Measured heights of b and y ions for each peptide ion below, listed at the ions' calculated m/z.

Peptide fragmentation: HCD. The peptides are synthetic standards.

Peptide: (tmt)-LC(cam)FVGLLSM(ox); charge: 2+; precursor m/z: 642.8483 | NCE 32
166.053   490 "y1"
253.085   900 "y2"
343.254   50 "b1"
366.169   110 "y3"
503.285   100 "b2"
536.275   10 "y5"
650.353   230 "b3"
749.422   270 "b4"
806.443   900 "b5"
919.527   1000 "b6"
1032.611   390 "b7"
1119.643   110 "b8"

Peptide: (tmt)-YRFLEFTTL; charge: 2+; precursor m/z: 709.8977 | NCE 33
132.102   120 "y1"
233.150   600 "y2"
334.197   70 "y3"
393.234   30 "b1"
405.247   80 "b4++"
469.768   640 "b5++"
481.266   30 "y4"
543.303   380 "b6++"
549.335   50 "b2"
593.827   870 "b7++"
610.308   10 "y5"
644.350   1000 "b8++"
696.403   20 "b3"
809.487   50 "b4"
938.530   190 "b5"
1026.562   20 "y8"
1085.598   150 "b6"
1186.646   150 "b7"
1287.693   30 "b8"

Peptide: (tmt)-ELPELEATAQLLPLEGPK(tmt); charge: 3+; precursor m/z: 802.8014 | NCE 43
237.168   20 "y2++"
359.213   250 "b1"
376.276   220 "y1"
435.268   30 "y6++"
472.297   540 "b2"
473.328   360 "y2"
530.350   630 "y3"
659.393   290 "y4"
698.392   1000 "b4"
772.477   100 "y5"
811.476   610 "b5"
869.529   560 "y6"
940.519   380 "b6"
982.613   60 "y7"
1011.556   170 "b7"
1112.604   70 "b8"
1183.641   40 "b9"
1311.699   50 "b10"